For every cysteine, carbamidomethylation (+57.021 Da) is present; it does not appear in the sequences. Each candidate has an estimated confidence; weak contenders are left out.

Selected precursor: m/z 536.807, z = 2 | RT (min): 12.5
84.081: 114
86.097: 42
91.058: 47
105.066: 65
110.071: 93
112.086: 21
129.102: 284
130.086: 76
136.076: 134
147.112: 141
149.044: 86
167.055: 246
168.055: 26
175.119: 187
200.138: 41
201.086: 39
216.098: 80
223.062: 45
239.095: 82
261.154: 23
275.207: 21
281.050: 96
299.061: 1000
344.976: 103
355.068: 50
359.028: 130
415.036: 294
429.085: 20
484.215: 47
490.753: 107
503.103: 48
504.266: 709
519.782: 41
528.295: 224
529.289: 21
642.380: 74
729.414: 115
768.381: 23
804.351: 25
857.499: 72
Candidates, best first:
* SQKSPAEVVK - 0.90
Elemental formula: C46H81N13O16
Explained intensity: 23%
Cleavages seen: 4 of 9
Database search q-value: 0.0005
Taxon: Nasonia vitripennis
Precursor neutral mass: 1071.599 Da
Order not fixed by the main ion series: S1-Q2, P5-V9
Identified fragments:
84.081: 114 = imm(K-NH3)
86.097: 42 = ?
91.058: 47 = ?
105.066: 65 = ?
110.071: 93 = ?
112.086: 21 = ?
129.102: 284 = y1-H2O
130.086: 76 = y1-NH3
136.076: 134 = ?
147.112: 141 = y1
149.044: 86 = ?
167.055: 246 = ?
168.055: 26 = ?
175.119: 187 = ?
200.138: 41 = ?
201.086: 39 = ?
216.098: 80 = b2
223.062: 45 = ?
239.095: 82 = ?
261.154: 23 = ?
275.207: 21 = ?
281.050: 96 = ?
299.061: 1000 = ?
344.976: 103 = ?
355.068: 50 = ?
359.028: 130 = ?
415.036: 294 = ?
429.085: 20 = ?
484.215: 47 = ?
490.753: 107 = ?
503.103: 48 = ?
504.266: 709 = ?
519.782: 41 = ?
528.295: 224 = precursor-NH3++
529.289: 21 = ?
642.380: 74 = y6
729.414: 115 = y7
768.381: 23 = ?
804.351: 25 = ?
857.499: 72 = y8

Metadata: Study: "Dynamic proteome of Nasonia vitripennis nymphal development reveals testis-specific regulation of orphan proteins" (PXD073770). organism=Nasonia vitripennis. Protease: trypsin. Spectra from Q Exactive HF.